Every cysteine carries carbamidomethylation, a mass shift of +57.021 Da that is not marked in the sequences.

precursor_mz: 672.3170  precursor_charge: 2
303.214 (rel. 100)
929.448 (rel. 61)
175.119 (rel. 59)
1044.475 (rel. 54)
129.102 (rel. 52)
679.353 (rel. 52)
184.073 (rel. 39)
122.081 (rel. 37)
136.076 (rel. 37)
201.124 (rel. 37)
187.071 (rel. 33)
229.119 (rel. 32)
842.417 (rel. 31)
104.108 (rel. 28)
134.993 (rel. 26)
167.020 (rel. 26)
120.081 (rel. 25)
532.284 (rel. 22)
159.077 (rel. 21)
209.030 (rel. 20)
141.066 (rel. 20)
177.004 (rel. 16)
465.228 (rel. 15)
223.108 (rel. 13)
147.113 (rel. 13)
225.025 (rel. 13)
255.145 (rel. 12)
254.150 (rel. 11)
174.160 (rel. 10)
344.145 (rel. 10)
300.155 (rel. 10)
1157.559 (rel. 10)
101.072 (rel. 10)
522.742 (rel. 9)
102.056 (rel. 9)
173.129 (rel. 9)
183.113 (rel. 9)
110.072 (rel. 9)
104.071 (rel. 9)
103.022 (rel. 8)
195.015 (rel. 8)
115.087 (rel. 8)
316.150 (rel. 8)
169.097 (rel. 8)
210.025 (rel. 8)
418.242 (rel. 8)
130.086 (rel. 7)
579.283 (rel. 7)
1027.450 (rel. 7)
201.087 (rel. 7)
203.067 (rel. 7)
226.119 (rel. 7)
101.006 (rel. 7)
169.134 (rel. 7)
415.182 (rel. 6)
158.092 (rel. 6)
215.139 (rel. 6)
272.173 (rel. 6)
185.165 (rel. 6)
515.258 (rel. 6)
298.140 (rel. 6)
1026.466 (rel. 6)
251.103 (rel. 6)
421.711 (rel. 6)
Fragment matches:
| m/z | ion |
|---|---|
| 175.119 | y1 |
| 303.214 | y2 |
| 418.242 | y3 |
| 532.284 | y4 |
| 679.353 | y5 |
| 842.417 | y6 |
| 421.711 | y6^2 |
| 929.448 | y7 |
| 465.228 | y7^2 |
| 1044.475 | y8 |
| 522.742 | y8^2 |
| 1157.559 | y9 |
| 579.283 | y9^2 |
| 187.071 | b2 |
| 300.155 | b3 |
| 415.182 | b4 |
| 158.092 | y1-NH3 |
| 515.258 | y4-NH3 |
| 1026.466 | y8-H2O |
| 1027.450 | y8-NH3 |
| 159.077 | a2 |
| 201.124 | int(DL-CO) |
| 203.067 | int(DS) |
| 223.108 | int(SY-CO) |
| 229.119 | int(DL) |
| 251.103 | int(SY) |
| 298.140 | int(LDS-H2O) |
| 316.150 | int(LDS) |
| 344.145 | int(DLD) |
| 120.081 | F immonium |
| 136.076 | Y immonium |
Proposed sequence: ADLDSYFNDKR (99%)
Molecular formula: C58H86N16O21 | Calculated mass: 1342.6153 Da | Intensity explained: 60% | Backbone bonds with an ion: 9 of 10 | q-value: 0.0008 | Neutral mass: 1342.619 Da | Residues whose order the peaks leave open: A1-D2

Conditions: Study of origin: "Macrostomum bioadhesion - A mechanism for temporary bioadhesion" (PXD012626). The material is from Macrostomum lignano. Experimental condition: strain: DV1. Proteolytic enzyme: trypsin. Instrument used: Q Exactive. Fragmentation used: HCD.